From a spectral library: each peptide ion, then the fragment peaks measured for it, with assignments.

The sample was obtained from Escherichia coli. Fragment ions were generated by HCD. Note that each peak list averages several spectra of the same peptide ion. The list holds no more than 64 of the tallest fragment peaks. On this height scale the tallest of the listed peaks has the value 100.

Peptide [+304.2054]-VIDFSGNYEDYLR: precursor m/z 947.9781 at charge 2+
101.072 : 13
102.056 : 8 "Imm-E"
104.054 : 7
110.072 : 34
129.103 : 7
136.077 : 45 "Imm-Y"
139.087 : 24
141.094 : 13
141.104 : 17
143.101 : 35
143.110 : 9
145.101 : 38
145.111 : 19
147.109 : 32
149.117 : 16
155.083 : 7
157.098 : 13
159.093 : 13
159.105 : 8
160.089 : 9
161.111 : 12
162.096 : 9
163.099 : 17
163.112 : 15
165.119 : 13
166.103 : 32
171.077 : 8
175.120 : 66 "y1"
188.111 : 8
199.109 : 7
201.125 : 9
201.184 : 62
203.186 : 20
205.192 : 20
219.195 : 51
221.196 : 11
223.202 : 17
226.120 : 7
227.104 : 7
249.055 : 7
259.094 : 35
261.102 : 17
268.167 : 11
271.179 : 7 "y2-NH3"
304.229 : 15
305.212 : 44 "cleaved tag"
323.221 : 23
376.288 : 18 "a1"
404.280 : 100 "b1"
418.297 : 9
434.250 : 8
440.280 : 10
451.268 : 57 "y3"
451.320 : 24
517.367 : 22 "b2"
566.294 : 11 "y4"
632.394 : 36 "b3"
1029.462 : 14 "y8"
1116.503 : 15 "y9"
1263.572 : 43 "y10"
1378.600 : 22 "y11"
1444.666 : 8
1491.684 : 46 "y12"
1590.757 : 38 "b11-NH3"
Assignment confidence: almost certain, 99%

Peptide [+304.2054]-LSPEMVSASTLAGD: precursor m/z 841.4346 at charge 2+
101.072 : 51
102.056 : 15 "Imm-E"
104.054 : 73 "Imm-M"
110.072 : 100
129.067 : 30
130.067 : 14
131.082 : 20
136.077 : 38
139.088 : 28
141.094 : 17
141.103 : 24
143.101 : 33
145.101 : 39
145.111 : 22
147.109 : 31
149.117 : 19
157.098 : 15
159.077 : 30
159.093 : 25
160.089 : 19
161.111 : 19
162.096 : 17
163.099 : 31
163.112 : 21
166.103 : 49
169.098 : 15
171.078 : 23
175.121 : 42
185.130 : 22
191.068 : 16 "y2"
201.184 : 97
203.185 : 32
205.192 : 29
219.195 : 69
221.195 : 16
223.202 : 20
227.104 : 18
228.100 : 20
242.115 : 14
259.095 : 46
274.188 : 15
300.140 : 17
305.211 : 45 "cleaved tag"
323.221 : 44
418.297 : 100 "b1"
431.735 : 23
451.320 : 54
481.269 : 21
487.318 : 24 "b2-H2O"
505.331 : 65 "b2"
515.781 : 35
524.786 : 20
571.786 : 20
678.379 : 15
731.425 : 79 "b4"
803.931 : 17
847.451 : 18
862.469 : 93 "b5"
961.543 : 45 "b6"
1030.551 : 19 "b7-H2O"
1048.561 : 19 "b7"
1119.590 : 19 "b8"
1188.632 : 16 "b9-H2O"
1289.666 : 21 "b10-H2O"
Assignment confidence: almost certain, 99%

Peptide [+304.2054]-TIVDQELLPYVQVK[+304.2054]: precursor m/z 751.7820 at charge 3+
101.072 : 11 "Imm-Q"
102.056 : 22 "Imm-E"
110.062 : 6
110.072 : 5
133.062 : 8
136.077 : 21 "Imm-Y"
139.087 : 8
141.094 : 6
143.101 : 11
145.101 : 9
145.111 : 8
147.110 : 9
149.117 : 9
166.103 : 5
201.184 : 23
203.185 : 9
205.192 : 11
215.104 : 6 "internal VD"
219.195 : 25
221.195 : 9
223.202 : 11
228.136 : 11 "internal VQ"
233.130 : 72 "internal PY-CO"
235.146 : 7
241.083 : 5
244.094 : 18 "internal DQ"
258.110 : 10 "internal QE"
261.125 : 70 "internal PY"
305.211 : 15 "cleaved tag"
309.711 : 6
330.721 : 5
332.200 : 6
343.164 : 5 "internal VDQ"
356.111 : 8
360.194 : 20 "internal PYV"
367.225 : 5
373.138 : 11 "internal DQE"
388.247 : 12
406.259 : 25 "b1"
443.235 : 6
451.318 : 75 "y1"
460.261 : 6
488.254 : 17 "internal PYVQ"
495.775 : 20
501.335 : 8 "b2-H2O"
519.343 : 46 "b2"
519.822 : 8
550.387 : 40 "y2"
587.324 : 5 "internal PYVQV"
618.414 : 46 "b3"
660.435 : 7 "y3-H2O"
661.422 : 18 "y3-NH3"
678.447 : 27 "y3"
733.441 : 43 "b4"
777.516 : 24 "y4"
861.500 : 31 "b5"
940.583 : 8 "y5"
962.552 : 9 "a6"
989.543 : 5
990.544 : 100 "b6"
1037.634 : 52 "y6"
1075.634 : 6 "a7"
1103.630 : 52 "b7"
1216.715 : 22 "b8"
Assignment confidence: almost certain, 99%

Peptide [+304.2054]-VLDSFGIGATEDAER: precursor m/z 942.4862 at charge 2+
101.072 : 7
110.072 : 12
136.076 : 4
139.087 : 26
141.094 : 7
141.103 : 17
143.101 : 30
145.101 : 32
145.111 : 11
147.109 : 25
149.117 : 23
157.098 : 13
159.092 : 5
159.105 : 4
161.111 : 6
162.095 : 12
163.098 : 18
163.112 : 15
165.118 : 7
166.102 : 33
175.120 : 72 "y1"
201.184 : 56
203.184 : 22
205.191 : 33
219.194 : 45
221.194 : 8
223.201 : 23
230.115 : 7 "internal GAT"
255.087 : 5
257.094 : 5
259.094 : 7
304.227 : 14
305.209 : 32 "cleaved tag"
323.221 : 19
375.200 : 61 "y3"
376.285 : 14 "a1"
404.280 : 100 "b1"
418.296 : 17
451.315 : 16
490.228 : 17 "y4"
508.339 : 4
517.362 : 19 "b2"
619.846 : 5
632.393 : 42 "b3"
719.414 : 6 "b4"
791.357 : 5 "y7"
848.377 : 17 "y8"
923.510 : 7 "b6"
948.872 : 5
961.452 : 6 "y9"
1018.477 : 18 "y10"
1019.494 : 7 "y10 13C"
1036.600 : 6 "b7"
1093.610 : 4 "b8"
1165.531 : 5 "y11"
1252.590 : 48 "y12"
1254.571 : 7
1367.598 : 29 "y13"
1369.628 : 6
1459.607 : 5
1480.702 : 52 "y14"
1490.706 : 6
1579.781 : 41
1739.834 : 5
Assignment confidence: almost certain, 99%